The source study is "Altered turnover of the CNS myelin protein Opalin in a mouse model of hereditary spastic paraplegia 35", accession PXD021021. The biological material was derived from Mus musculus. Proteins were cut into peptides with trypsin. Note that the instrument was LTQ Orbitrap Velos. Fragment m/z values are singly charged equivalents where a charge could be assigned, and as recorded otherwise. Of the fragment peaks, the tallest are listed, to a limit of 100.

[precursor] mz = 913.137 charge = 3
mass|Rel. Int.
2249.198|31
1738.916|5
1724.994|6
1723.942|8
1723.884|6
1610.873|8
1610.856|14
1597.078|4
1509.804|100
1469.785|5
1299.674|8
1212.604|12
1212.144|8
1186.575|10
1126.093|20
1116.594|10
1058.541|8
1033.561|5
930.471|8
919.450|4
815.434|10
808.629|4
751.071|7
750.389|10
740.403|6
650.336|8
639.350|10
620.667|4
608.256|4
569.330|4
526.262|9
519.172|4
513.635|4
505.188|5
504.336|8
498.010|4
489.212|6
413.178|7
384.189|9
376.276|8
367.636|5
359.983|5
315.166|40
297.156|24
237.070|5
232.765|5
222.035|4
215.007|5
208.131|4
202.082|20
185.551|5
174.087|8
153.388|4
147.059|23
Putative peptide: NSLC[+71.0371]PSGGNILTPLLQQDC[+71.0371]HQK[+229.1629] [high]
Intensity explained: 62%
Bonds covered: 13 of 21
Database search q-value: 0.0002
Protein match: CD81 antigen (Cd81, P35762)
Location: 172-193
Taxon: Mus musculus
Precursor neutral mass: 2736.389 Da
Residues the ladder does not order: N1-S2, P5-I10, P13-L14, C19-H20
Assignments:
174.087 a2
202.082 b2
297.156 b3-H2O
315.166 b3
376.276 y1
413.178 PSGGN internal
489.212 b4
504.336 y2
526.262 PSGGNI internal
650.336 y8++
815.434 y4
930.471 y5
1058.541 y6
1116.594 y18-NH3++
1186.575 y7
1212.144 y19++
1299.674 y8
1509.804 y10
1610.856 y11
1723.942 y12
2249.198 y18